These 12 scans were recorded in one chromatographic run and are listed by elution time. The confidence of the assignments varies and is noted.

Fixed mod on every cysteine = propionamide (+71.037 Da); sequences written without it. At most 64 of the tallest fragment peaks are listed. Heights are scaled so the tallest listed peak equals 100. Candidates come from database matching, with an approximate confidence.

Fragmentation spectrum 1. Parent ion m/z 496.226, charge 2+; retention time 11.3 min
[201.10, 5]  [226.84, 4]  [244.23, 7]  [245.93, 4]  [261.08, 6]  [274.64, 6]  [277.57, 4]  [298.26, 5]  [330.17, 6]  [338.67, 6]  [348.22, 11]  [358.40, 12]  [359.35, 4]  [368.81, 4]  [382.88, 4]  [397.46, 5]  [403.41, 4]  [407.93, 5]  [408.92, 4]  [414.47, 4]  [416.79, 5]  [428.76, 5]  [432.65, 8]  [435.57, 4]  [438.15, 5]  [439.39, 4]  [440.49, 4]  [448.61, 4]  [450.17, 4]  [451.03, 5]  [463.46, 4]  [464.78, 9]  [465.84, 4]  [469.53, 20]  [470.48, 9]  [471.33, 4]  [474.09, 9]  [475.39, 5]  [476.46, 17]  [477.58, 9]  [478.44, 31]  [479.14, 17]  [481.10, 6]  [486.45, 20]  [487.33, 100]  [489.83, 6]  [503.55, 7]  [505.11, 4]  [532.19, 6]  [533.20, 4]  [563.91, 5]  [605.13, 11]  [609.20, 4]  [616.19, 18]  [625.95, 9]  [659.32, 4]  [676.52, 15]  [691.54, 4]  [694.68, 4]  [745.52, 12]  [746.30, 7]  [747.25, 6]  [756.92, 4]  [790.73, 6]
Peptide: ENENFNPK - 80%
Precursor neutral mass: 990.437 Da
Fragment matches: [(358.40, "y3 +NPK"), (359.35, "y3 iso1")]

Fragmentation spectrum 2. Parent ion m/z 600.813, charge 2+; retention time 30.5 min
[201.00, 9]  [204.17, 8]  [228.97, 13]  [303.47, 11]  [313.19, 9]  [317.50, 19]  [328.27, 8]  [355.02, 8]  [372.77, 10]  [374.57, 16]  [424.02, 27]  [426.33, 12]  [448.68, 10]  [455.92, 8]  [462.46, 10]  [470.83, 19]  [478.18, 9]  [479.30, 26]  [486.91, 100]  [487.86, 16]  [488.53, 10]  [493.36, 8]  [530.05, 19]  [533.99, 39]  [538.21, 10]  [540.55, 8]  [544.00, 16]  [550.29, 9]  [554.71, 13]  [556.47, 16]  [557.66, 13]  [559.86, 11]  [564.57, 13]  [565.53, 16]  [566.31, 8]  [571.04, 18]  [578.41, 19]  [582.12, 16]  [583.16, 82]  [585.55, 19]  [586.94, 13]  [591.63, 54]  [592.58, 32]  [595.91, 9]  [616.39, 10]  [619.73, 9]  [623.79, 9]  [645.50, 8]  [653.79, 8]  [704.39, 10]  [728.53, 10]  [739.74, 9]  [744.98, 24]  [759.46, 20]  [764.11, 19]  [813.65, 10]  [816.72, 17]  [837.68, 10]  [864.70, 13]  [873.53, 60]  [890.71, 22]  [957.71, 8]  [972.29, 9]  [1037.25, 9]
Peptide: DIVGGPAESTVR - 99%
Mods: none
Formula: C50H85N15O19
Backbone bonds with an ion: 5 of 11
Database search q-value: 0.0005
Source protein: Argininosuccinate lyase (argH, A0A4P9C4N4)
Precursor neutral mass: 1199.611 Da
Fragment matches: [(462.46, "y4"), (759.46, "y7 +PAE"), (816.72, "y8 +G"), (873.53, "y9 +G"), (486.91, "y10++ +V"), (328.27, "b3 +DIV"), (645.50, "y6-NH3")]

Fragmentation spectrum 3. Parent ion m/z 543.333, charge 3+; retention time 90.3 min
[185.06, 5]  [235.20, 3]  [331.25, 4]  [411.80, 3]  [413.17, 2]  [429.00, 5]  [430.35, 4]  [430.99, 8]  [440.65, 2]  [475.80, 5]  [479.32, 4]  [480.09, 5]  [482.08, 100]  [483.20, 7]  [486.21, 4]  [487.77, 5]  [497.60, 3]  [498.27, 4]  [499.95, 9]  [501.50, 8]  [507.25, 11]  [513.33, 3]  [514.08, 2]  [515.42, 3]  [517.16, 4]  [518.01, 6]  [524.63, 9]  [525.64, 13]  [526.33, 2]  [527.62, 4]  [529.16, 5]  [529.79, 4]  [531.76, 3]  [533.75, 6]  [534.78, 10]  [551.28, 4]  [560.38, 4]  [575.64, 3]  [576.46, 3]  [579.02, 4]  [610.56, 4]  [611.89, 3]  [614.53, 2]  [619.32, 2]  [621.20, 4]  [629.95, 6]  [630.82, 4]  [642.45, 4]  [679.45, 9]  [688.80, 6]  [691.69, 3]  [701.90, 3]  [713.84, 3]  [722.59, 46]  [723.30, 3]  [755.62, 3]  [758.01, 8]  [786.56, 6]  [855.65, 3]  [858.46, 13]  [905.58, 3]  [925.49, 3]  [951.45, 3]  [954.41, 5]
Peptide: IAPTQLVIIPVAQHK - 90%
Mods: none
Formula: C76H130N20O19
Backbone bonds with an ion: 4 of 14
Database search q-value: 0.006
Source protein: Proline--tRNA ligase (proS, A0A4P9CCC4)
Precursor neutral mass: 1626.977 Da
Fragment matches: [(679.45, "y6"), (905.58, "y8 +II"), (722.59, "y13++"), (482.08, "y13+++"), (758.01, "y14++ +A"), (185.06, "b2 +IA"), (723.30, "b7"), (499.95, "y14-H2O+++ or y14-NH3+++")]

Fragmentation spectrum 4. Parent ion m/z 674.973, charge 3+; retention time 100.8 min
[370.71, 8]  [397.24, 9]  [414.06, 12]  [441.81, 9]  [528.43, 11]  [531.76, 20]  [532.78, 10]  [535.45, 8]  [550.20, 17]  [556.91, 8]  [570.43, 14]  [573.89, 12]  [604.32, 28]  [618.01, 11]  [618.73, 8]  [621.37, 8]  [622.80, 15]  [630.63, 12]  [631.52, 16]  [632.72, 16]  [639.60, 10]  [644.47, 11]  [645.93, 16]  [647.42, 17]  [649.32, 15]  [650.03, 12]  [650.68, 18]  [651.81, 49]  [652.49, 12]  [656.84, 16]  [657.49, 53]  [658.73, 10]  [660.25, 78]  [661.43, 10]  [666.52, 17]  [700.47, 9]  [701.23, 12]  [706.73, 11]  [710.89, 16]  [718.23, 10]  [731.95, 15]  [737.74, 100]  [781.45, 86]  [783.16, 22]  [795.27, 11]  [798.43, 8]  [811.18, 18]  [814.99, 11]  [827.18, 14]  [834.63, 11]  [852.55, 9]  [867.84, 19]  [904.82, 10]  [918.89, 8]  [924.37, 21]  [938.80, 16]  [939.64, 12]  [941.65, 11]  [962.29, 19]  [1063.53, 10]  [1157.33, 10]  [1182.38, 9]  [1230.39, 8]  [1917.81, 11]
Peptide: MAEAFPAEDPGDAADVFAAK - 90%
Mods: none
Formula: C89H131N21O31S
Backbone bonds with an ion: 9 of 19
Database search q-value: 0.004
Source protein: Zinc ribbon domain-containing protein (CPZ25_006465, A0A4P9C6N6)
Precursor neutral mass: 2021.897 Da
Fragment matches: [(535.45, "y5"), (531.76, "y11++"), (737.74, "y15++"), (811.18, "y16++ +F"), (550.20, "b5"), (647.42, "b6 +P"), (718.23, "b7 +A"), (962.29, "b9 +ED"), (651.81, "b13++"), (867.84, "b17++"), (938.80, "b19++ +AA"), (644.47, "y13-H2O++"), (700.47, "b7-H2O")]

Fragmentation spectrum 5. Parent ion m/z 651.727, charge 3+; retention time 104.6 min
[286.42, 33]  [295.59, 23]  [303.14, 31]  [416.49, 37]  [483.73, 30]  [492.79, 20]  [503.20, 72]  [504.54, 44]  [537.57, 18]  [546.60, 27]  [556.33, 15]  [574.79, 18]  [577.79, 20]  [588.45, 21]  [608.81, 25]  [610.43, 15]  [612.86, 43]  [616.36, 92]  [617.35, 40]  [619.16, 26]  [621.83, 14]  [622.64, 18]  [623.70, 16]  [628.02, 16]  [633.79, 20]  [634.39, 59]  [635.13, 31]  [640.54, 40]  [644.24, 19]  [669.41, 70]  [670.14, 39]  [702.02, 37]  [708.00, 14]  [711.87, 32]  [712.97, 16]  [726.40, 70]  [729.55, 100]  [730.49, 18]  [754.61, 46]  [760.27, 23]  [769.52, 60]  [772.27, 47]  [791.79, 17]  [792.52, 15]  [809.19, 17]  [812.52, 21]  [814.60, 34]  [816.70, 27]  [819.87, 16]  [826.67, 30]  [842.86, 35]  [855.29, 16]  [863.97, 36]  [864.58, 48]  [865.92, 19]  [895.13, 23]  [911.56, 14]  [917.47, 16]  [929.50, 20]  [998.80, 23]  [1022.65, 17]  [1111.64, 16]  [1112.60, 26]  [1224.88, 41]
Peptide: LIALKEDKEALLLSLQR - 99%
Mods: none
Formula: C88H157N23O26
Backbone bonds with an ion: 10 of 16
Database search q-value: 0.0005
Source protein: V-type ATP synthase subunit I (CPZ25_003355, A0A4P9C726)
Precursor neutral mass: 1952.159 Da
Fragment matches: [(303.14, "y2 +QR"), (416.49, "y3 +L"), (503.20, "y4 +S"), (616.36, "y5 +L"), (729.55, "y6 +L"), (842.86, "y7 +L"), (708.00, "y12++"), (772.27, "y13++ +K"), (863.97, "y15++ +AL"), (911.56, "b8"), (1111.64, "b10 +EA"), (556.33, "b10++"), (1224.88, "b11 +L"), (612.86, "b11++"), (669.41, "b12++ +L"), (726.40, "b13++ +L"), (769.52, "b14++ +S"), (855.29, "y15-H2O++"), (1022.65, "b9-H2O"), (617.35, "y5 iso1"), (730.49, "y6 iso1")]

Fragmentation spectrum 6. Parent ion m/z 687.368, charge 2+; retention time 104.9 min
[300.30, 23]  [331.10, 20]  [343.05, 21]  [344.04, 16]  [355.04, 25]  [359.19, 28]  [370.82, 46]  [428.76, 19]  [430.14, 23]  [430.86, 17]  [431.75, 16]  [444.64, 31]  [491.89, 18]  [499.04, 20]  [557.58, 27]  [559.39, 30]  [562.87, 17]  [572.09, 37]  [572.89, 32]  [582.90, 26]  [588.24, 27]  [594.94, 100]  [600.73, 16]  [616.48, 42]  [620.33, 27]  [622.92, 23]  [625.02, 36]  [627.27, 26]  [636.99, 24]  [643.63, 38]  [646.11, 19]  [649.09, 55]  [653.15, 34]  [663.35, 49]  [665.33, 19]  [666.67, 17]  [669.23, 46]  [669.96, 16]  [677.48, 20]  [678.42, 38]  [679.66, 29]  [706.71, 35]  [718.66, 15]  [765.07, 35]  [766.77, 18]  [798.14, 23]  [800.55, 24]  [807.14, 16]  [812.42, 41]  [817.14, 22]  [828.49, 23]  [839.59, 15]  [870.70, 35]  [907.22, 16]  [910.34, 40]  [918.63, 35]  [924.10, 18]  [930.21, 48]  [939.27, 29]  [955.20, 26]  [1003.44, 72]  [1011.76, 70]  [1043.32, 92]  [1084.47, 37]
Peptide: AAEVDAEMILLAK - 95%
Mods: none
Formula: C60H104N14O20S
Backbone bonds with an ion: 5 of 12
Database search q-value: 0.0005
Source protein: Uridylate kinase (pyrH, A0A2A5TG69)
Precursor neutral mass: 1372.721 Da
Fragment matches: [(331.10, "y3 +LAK"), (444.64, "y8++"), (1003.44, "y9 +D"), (616.48, "y11++ +EV"), (370.82, "b4"), (930.21, "b9"), (1043.32, "b10 +L"), (343.05, "a4"), (817.14, "b8 or y7"), (678.42, "p-H2O++")]

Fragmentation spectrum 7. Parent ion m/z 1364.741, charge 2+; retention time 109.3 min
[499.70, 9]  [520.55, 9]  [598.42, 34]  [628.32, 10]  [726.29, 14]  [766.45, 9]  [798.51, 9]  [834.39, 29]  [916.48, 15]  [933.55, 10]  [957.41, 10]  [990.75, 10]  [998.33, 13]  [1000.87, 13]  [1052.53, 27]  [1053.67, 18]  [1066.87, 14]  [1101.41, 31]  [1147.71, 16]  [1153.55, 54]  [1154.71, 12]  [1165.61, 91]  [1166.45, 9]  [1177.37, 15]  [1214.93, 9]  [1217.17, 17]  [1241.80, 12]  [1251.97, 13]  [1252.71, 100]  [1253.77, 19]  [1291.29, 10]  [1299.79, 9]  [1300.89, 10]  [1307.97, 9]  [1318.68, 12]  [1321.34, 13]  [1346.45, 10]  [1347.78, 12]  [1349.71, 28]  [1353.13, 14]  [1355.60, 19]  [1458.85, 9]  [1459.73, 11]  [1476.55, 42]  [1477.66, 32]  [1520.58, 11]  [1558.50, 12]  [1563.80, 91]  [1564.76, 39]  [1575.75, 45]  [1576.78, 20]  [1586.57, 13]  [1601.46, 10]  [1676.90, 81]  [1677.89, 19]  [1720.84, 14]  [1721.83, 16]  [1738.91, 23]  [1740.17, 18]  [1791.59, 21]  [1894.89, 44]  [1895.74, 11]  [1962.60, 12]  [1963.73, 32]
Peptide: KVVISAPAGNDLPTIVYGVNEETLTK - 99%
Mods: none
Formula: C122H202N30O40
Backbone bonds with an ion: 11 of 25
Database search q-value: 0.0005
Source protein: Glyceraldehyde-3-phosphate dehydrogenase (gap, A0A4P9CD46)
Precursor neutral mass: 2727.467 Da
Fragment matches: [(834.39, "y7"), (933.55, "y8 +V"), (1153.55, "y10 +YG"), (1252.71, "y11 +V"), (1563.80, "y14 +PTI"), (1676.90, "y15 +L"), (1101.41, "y21++"), (1300.89, "y25++"), (598.42, "b6"), (766.45, "b8 +PA"), (1052.53, "b11 +GND"), (1165.61, "b12 +L"), (1575.75, "b16"), (1738.91, "b17 +Y"), (1894.89, "b19 +GV"), (916.48, "y8-NH3"), (1147.71, "b12-H2O"), (1458.85, "b15-H2O"), (1459.73, "b15-NH3"), (1720.84, "b17-H2O"), (1721.83, "b17-NH3"), (1355.60, "p-H2O++"), (1053.67, "b11 iso1"), (1154.71, "y10 iso1"), (1166.45, "b12 iso1"), (1253.77, "y11 iso1"), (1564.76, "y14 iso1"), (1576.78, "b16 iso1"), (1677.89, "y15 iso1"), (1895.74, "b19 iso1")]

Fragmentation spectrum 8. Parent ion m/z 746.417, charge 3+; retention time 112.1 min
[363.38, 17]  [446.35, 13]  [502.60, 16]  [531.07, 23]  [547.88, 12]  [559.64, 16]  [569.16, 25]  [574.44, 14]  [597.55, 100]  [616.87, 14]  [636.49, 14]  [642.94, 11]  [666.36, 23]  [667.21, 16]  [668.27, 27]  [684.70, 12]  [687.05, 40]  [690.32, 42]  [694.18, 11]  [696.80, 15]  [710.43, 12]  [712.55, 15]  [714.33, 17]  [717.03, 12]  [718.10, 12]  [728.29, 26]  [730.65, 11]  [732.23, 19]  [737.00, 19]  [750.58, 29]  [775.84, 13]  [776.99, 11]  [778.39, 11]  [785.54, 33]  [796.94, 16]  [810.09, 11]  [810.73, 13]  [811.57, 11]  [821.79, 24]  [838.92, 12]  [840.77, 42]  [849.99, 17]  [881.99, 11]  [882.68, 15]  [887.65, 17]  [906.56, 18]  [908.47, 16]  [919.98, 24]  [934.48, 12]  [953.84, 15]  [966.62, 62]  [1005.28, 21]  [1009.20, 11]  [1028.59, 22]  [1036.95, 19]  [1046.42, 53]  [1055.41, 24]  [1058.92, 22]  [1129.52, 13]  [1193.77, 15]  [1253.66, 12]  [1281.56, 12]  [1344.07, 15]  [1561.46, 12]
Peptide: IGDLAVVAAGVPLGVQGNTNMIK - 90%
Mods: none
Formula: C98H169N27O30S
Backbone bonds with an ion: 6 of 22
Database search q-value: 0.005
Source protein: Pyruvate kinase (pyk, A0A4P9C721)
Precursor neutral mass: 2236.229 Da
Fragment matches: [(636.49, "y12++"), (714.33, "y14++ +GV"), (785.54, "y16++ +AA"), (919.98, "y19++ +AVV"), (569.16, "b6"), (668.27, "b7 +V"), (966.62, "b11"), (1046.42, "b22++"), (1036.95, "b22-H2O++")]

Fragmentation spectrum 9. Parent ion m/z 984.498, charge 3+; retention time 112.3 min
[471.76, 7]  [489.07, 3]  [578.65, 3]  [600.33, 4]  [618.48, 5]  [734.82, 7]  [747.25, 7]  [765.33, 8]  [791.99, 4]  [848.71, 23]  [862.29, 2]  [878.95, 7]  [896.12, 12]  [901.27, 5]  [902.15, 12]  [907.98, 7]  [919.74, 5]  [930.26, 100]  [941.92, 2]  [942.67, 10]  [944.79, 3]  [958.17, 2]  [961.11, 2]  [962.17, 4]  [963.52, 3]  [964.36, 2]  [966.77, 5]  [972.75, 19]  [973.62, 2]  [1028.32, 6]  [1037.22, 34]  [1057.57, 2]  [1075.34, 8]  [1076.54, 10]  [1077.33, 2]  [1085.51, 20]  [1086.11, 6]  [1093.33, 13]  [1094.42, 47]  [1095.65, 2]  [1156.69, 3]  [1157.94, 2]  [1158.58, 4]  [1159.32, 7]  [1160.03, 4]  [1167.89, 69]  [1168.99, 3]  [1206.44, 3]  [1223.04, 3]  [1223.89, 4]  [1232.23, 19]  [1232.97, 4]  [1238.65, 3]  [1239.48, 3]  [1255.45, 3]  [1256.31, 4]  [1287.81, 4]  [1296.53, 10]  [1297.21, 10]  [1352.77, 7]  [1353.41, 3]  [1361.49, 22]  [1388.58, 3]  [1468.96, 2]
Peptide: TEEEEFNTIYNLNVVTIPTNKPMVR - 99%
Mods: none
Formula: C130H207N33O43S
Backbone bonds with an ion: 10 of 24
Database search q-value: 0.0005
Source protein: Protein translocase subunit SecA (secA, A0A4P9CCC2)
Precursor neutral mass: 2950.472 Da
Fragment matches: [(942.67, "y8"), (1156.69, "y10 +TI"), (1468.96, "y13 +NVV"), (734.82, "y13++"), (930.26, "y16++ +YNL"), (1037.22, "y18++ +TI"), (1094.42, "y19++ +N"), (1167.89, "y20++ +F"), (1232.23, "y21++ +E"), (1296.53, "y22++ +E"), (1361.49, "y23++ +E"), (489.07, "b4"), (765.33, "b6 +EF"), (1093.33, "b9 +NTI"), (747.25, "b6-H2O"), (862.29, "b7-NH3"), (1075.34, "b9-H2O"), (1076.54, "b9-NH3"), (1239.48, "b10-NH3"), (848.71, "y15++ or b14++"), (902.15, "y23-H2O+++ or y23-NH3+++"), (1085.51, "y19-NH3++ or y19-H2O++")]

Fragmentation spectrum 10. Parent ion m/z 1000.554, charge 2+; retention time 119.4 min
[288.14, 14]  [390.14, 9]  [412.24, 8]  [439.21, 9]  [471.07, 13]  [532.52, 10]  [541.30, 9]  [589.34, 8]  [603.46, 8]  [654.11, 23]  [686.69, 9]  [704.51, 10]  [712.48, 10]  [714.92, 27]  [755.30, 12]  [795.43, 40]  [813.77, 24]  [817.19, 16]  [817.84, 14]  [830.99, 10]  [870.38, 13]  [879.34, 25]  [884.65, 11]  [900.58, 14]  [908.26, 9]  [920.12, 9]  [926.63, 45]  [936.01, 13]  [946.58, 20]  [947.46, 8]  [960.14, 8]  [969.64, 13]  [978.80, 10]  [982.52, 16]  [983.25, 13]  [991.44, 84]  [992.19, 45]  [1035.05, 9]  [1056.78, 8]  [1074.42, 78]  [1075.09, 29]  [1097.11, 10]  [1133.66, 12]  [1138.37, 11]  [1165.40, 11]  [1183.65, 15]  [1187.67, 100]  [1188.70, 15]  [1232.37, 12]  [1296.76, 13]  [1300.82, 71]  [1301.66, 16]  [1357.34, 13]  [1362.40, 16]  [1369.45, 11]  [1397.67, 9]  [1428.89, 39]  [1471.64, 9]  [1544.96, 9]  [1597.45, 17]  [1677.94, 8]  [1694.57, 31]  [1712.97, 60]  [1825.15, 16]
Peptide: ELTLDKLLAGELTAEDLR - 99%
Mods: none
Formula: C87H150N22O31
Backbone bonds with an ion: 10 of 17
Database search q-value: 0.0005
Source protein: Propanediol dehydratase small subunit PduE (pduE, A0A4V1GM22)
Precursor neutral mass: 1999.093 Da
Fragment matches: [(288.14, "y2 +LR"), (603.46, "y5 +AED"), (704.51, "y6 +T"), (946.58, "y8 +EL"), (1074.42, "y10 +AG"), (1187.67, "y11 +L"), (1300.82, "y12 +L"), (1428.89, "y13 +K"), (714.92, "y13++"), (936.01, "y17++"), (926.63, "b8"), (1183.65, "b11 +AGE"), (1296.76, "b12 +L"), (1712.97, "b16"), (795.43, "b7-H2O"), (969.64, "a9"), (991.44, "p-H2O++"), (947.46, "y8 iso1"), (1188.70, "y11 iso1"), (1301.66, "y12 iso1")]

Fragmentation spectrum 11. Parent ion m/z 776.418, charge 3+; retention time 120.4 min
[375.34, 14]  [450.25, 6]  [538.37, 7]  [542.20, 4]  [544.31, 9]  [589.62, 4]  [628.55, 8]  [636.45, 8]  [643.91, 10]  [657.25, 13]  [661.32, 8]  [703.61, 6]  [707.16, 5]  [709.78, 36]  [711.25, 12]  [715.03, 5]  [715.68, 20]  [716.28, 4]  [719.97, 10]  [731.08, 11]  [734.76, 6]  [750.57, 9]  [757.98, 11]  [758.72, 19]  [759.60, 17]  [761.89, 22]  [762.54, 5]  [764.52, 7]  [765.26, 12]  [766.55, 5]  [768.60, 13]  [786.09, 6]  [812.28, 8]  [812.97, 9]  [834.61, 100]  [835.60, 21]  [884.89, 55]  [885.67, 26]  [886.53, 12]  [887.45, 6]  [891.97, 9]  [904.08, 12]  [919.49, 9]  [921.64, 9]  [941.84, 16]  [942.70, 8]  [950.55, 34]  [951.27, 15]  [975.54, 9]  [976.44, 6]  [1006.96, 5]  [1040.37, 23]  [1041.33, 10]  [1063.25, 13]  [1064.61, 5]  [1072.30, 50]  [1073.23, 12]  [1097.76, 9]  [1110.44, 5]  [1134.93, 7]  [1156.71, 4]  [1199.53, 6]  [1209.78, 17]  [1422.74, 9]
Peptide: AINEMTPEEIIDTVKVAGLAGR - 90%
Mods: none
Formula: C100H171N27O34S
Backbone bonds with an ion: 8 of 21
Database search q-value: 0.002
Source protein: NADH-quinone oxidoreductase subunit NuoF (CPZ25_006595, A0A4P9C6A1)
Precursor neutral mass: 2326.232 Da
Fragment matches: [(544.31, "y6"), (1199.53, "y12"), (657.25, "y13++ +I"), (786.09, "y15++ +EE"), (834.61, "y16++ +P"), (884.89, "y17++ +T"), (950.55, "y18++ +M"), (1072.30, "y20++ +NE"), (1063.25, "y20-H2O++"), (542.20, "b5-NH3"), (1110.44, "b10-H2O")]

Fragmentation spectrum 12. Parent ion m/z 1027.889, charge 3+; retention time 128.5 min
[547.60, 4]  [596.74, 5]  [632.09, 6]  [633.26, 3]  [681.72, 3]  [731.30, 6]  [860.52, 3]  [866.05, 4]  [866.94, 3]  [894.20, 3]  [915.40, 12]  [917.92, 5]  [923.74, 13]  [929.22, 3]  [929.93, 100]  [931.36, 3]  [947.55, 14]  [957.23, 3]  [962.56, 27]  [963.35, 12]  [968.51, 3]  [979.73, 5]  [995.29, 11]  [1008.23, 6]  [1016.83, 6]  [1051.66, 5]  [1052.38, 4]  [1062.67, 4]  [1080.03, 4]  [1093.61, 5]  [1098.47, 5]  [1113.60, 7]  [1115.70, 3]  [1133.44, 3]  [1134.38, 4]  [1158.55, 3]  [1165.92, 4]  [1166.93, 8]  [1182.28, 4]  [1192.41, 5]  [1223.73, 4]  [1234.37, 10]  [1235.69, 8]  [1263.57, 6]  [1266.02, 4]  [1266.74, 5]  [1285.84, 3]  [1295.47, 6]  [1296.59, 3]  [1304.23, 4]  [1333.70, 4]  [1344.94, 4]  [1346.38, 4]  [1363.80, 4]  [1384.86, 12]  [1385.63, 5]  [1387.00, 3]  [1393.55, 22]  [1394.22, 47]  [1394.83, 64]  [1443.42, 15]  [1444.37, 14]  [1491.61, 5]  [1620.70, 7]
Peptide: VPVPTGSLTQLVAVVEGTVTADQVNEAMKK - 99%
Mods: none
Formula: C134H229N35O45S
Backbone bonds with an ion: 14 of 29
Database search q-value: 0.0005
Source protein: Glyceraldehyde-3-phosphate dehydrogenase (gap, A0A4P9CD46)
Precursor neutral mass: 3080.645 Da
Fragment matches: [(947.55, "y8"), (1133.44, "y10 +AD"), (1234.37, "y11 +T"), (1333.70, "y12 +V"), (1620.70, "y15 +EGT"), (860.52, "y16++ +V"), (995.29, "y19++ +VAV"), (1051.66, "y20++ +L"), (1115.70, "y21++ +Q"), (1165.92, "y22++ +T"), (1266.02, "y24++ +SL"), (1394.22, "y27++ +PTG"), (929.93, "y27+++"), (1443.42, "y28++ +V"), (1093.61, "b11"), (1263.57, "b13 +VA"), (731.30, "b15++ +VV"), (1384.86, "y27-H2O++"), (915.40, "b19-H2O++"), (1394.83, "b28-H2O++"), (1235.69, "a13"), (962.56, "y28+++ or b10-H2O")]

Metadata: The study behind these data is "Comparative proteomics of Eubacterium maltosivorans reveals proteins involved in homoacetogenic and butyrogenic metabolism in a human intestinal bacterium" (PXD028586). Organism: Eubacterium maltosivorans. Eubacterium maltosivorans, a human intestinal acetogen, was grown on lactate plus acetate, on H2/CO2, or on glucose to find proteins involved in lactate use and in the Wood-Ljungdahl pathway. Cell proteomes from each growth condition (three biological replicates each) were compared. Experimental condition: material: cells; time: late exponential phase. Proteins were digested with trypsin. Acquired on LTQ Orbitrap with CID. Fragment tolerance: 0.5 m/z.